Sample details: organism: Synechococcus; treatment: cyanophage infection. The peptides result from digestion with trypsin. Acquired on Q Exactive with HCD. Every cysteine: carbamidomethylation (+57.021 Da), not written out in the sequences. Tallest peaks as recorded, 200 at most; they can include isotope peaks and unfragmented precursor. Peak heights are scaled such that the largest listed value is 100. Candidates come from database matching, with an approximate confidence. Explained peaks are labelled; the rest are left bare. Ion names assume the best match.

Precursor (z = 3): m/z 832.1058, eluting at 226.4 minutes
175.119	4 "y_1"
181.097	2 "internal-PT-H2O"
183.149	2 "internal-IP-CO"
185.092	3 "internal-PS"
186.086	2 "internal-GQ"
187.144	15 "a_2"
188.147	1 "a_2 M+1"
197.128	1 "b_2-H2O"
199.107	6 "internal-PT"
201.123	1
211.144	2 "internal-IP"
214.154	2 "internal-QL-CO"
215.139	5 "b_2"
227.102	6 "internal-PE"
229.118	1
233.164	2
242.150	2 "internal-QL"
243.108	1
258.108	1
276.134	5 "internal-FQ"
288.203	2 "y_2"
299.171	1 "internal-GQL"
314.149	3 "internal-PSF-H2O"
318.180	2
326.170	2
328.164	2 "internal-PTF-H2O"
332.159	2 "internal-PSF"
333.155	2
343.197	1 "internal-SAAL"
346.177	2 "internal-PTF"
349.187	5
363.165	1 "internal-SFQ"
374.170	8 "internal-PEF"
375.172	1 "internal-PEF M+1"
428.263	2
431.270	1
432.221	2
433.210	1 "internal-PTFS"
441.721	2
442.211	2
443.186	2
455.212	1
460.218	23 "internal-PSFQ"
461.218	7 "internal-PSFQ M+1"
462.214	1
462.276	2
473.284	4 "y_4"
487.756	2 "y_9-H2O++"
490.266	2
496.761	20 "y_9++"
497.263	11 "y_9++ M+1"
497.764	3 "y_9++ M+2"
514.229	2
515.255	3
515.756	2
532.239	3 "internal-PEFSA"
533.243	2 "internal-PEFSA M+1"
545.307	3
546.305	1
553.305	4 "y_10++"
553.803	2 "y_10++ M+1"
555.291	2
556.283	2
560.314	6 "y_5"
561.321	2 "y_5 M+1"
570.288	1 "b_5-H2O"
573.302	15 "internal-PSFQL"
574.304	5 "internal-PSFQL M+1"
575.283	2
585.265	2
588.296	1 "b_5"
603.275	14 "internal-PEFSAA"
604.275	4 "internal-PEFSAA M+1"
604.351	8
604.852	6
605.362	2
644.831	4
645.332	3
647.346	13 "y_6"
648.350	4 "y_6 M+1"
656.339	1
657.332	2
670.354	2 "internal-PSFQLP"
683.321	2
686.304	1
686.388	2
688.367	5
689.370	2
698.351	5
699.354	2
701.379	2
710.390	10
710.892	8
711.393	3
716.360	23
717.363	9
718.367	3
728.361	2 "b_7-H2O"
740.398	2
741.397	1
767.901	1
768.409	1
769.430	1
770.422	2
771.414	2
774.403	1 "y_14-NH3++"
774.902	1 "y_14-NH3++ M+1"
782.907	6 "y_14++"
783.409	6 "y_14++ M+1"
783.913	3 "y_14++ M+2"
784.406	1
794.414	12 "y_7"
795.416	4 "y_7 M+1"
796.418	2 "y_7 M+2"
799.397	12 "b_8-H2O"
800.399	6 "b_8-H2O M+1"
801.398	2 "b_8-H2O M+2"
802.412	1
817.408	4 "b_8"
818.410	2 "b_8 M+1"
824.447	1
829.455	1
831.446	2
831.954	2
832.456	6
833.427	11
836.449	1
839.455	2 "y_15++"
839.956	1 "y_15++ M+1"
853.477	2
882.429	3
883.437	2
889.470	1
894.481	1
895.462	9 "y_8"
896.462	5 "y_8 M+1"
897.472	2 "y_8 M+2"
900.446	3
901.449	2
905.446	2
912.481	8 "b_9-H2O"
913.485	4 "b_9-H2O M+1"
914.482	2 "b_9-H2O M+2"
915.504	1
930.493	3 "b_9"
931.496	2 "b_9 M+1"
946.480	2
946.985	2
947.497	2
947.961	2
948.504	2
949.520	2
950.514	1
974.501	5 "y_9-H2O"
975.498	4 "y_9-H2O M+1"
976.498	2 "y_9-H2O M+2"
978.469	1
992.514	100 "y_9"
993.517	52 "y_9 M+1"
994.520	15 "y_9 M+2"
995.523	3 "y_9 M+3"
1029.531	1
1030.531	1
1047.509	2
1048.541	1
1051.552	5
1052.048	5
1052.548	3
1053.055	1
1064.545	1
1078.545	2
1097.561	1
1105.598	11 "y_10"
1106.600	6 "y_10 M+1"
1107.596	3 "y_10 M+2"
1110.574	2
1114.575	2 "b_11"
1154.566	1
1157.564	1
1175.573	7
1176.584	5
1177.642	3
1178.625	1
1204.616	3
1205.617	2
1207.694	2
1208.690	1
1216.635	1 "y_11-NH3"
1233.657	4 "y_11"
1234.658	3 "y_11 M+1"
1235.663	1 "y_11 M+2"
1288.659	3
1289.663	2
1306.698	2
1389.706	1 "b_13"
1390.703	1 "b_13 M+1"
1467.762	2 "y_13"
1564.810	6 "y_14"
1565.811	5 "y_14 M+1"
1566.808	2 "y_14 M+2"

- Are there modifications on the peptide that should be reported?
  None.

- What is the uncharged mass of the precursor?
  Neutral mass: 2493.296 Da; formula: (m/z − 1.00728) × 3.

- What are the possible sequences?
  * TIPEFSAALPSFQLPTFSSGQLR - 99%